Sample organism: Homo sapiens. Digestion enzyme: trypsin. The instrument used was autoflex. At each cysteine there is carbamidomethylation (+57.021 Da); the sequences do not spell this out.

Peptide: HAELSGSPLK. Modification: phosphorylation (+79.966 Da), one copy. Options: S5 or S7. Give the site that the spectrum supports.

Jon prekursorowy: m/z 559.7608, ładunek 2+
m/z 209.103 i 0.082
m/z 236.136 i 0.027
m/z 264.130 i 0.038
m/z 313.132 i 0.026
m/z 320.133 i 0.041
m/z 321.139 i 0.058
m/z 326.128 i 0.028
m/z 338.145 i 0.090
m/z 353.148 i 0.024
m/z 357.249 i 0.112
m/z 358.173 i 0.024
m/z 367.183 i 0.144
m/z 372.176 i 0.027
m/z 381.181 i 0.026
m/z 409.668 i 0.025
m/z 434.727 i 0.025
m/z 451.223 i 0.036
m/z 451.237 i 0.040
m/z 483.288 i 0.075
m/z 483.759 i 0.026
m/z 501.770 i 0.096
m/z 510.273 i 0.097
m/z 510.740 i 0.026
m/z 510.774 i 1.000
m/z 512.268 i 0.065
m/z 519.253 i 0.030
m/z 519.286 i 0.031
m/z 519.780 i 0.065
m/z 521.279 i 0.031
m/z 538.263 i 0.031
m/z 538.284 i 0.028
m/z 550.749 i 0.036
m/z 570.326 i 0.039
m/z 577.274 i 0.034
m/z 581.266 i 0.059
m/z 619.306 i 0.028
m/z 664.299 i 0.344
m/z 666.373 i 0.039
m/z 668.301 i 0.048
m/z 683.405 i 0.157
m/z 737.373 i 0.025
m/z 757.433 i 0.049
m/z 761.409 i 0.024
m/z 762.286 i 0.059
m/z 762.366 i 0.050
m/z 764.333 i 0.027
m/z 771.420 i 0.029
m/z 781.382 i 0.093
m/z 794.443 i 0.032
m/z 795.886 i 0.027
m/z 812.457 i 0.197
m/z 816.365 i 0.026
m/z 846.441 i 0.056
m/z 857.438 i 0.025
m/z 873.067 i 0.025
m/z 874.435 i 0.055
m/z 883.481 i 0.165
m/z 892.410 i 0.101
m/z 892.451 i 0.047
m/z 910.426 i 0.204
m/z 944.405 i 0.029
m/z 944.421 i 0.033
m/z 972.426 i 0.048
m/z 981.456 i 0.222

The site that agrees with b5 at 538.263 and y5 at 581.266 is S7 and not S5. The position is S7, as in HAELSGS[+79.9663]PLK.

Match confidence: 0.99
Peak labels:
m/z 209.103: b2
m/z 320.133: b3-H2O
m/z 338.145: b3
m/z 357.249: y3
m/z 381.181: b8-H3PO4 2+
m/z 451.237: b4
m/z 483.288: y5-H3PO4
m/z 510.774: p-H3PO4 2+
m/z 538.263: b5
m/z 570.326: y6-H3PO4
m/z 577.274: b6-H2O
m/z 581.266: y5
m/z 664.299: b7-H3PO4
m/z 668.301: y6
m/z 683.405: y7-H3PO4
m/z 762.286: b7
m/z 781.382: y7
m/z 812.457: y8-H3PO4
m/z 874.435: b9-H3PO4
m/z 883.481: y9-H3PO4
m/z 892.410: y8-H2O
m/z 910.426: y8
m/z 944.421: a9
m/z 972.426: b9
m/z 981.456: y9